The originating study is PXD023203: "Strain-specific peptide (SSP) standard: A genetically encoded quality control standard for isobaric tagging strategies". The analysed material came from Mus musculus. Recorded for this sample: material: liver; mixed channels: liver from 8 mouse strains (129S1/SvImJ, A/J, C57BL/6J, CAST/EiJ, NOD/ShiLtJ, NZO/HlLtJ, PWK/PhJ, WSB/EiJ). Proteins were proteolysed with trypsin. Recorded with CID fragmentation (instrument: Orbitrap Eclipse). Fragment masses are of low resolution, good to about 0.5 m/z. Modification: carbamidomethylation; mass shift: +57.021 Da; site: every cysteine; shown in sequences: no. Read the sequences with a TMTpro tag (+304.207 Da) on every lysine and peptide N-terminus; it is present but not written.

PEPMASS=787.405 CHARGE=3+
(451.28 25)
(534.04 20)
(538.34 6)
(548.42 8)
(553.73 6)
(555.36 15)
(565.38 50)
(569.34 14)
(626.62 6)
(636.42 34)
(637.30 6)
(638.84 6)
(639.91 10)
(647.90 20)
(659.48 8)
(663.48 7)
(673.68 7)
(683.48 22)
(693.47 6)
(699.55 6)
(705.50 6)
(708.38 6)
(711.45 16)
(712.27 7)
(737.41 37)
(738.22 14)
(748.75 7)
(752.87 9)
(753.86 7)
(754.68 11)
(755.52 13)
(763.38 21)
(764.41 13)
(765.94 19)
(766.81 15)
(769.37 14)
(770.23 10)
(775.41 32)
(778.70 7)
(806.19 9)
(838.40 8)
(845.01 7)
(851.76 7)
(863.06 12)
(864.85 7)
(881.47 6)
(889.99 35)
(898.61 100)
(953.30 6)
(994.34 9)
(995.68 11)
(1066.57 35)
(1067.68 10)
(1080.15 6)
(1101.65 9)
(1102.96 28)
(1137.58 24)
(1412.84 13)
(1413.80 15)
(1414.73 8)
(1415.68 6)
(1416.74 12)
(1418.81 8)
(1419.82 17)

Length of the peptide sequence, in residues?
Residue count: 16.

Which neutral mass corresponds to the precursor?
By the relation M = (m/z − 1.00728) × 3, M is 2359.193 Da.

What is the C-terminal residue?
Lysine (K)

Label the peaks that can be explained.
y1 +K: 451.28
y2 +N: 565.38
y3 +A: 636.42
y7: 995.68
y8(2+) +N: 555.36
y10(2+) +AN: 647.90
b4: 838.40
b6 +DI: 1066.57
b7 +A: 1137.58
b7(2+): 569.34
b9(2+) +NN: 683.48
b11(2+) +GS: 755.52
b13(2+) +SQ: 863.06
b14(2+) +A: 898.61
y2-NH3: 548.42
y10-H2O(2+): 638.84
y12-H2O(2+): 752.87
a3: 663.48
y3 M+1: 637.30
b6 M+1: 1067.68

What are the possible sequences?
QEEFDIANNGSSQANK
How sure: 99%

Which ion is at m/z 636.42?
Identity of m/z 636.42: y3 - the last 3 residues (ANK), charge 1+.

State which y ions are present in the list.
y1, y2, y3, y7, y8 and y10.

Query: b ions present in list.
b4, b6, b7, b9, b11, b13 and b14.

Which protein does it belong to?
Tripeptidyl-peptidase 2 (Tpp2, Q64514), residues 153 to 168; number of other genes with the same peptide: 2.